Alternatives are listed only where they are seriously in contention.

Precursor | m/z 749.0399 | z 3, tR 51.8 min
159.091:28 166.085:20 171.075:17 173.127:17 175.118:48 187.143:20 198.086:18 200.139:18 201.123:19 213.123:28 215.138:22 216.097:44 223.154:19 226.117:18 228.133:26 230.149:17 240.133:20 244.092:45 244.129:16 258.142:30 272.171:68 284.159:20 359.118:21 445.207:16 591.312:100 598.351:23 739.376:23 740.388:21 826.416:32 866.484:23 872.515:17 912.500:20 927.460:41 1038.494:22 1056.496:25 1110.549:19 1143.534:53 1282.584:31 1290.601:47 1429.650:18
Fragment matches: 591.312 y5, 866.484 y7 +FK, 1110.549 y9 +ED, 1282.584 y11 +GD, 1429.650 y12 +F, 201.123 b2 +LS, 258.142 y2-18, 284.159 b3-18, 173.127 a2, 445.207 int(PFAE)
Possible peptides:
1) LSTD(+57.02)KTLFGDEDFKPFAEK (25%)
2) LSTDK(+57.02)TLFGDEDFKPFAEK (5%)
Too few site-determining ions to place the modification firmly.
Neutral mass: 2244.098 Da

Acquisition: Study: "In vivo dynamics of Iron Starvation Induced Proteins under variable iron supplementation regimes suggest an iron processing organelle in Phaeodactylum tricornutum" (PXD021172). Derived from Phaeodactylum tricornutum. Sample conditions: material: cells. Proteins were proteolysed with trypsin. For these measurements the instrument was Q Exactive Plus.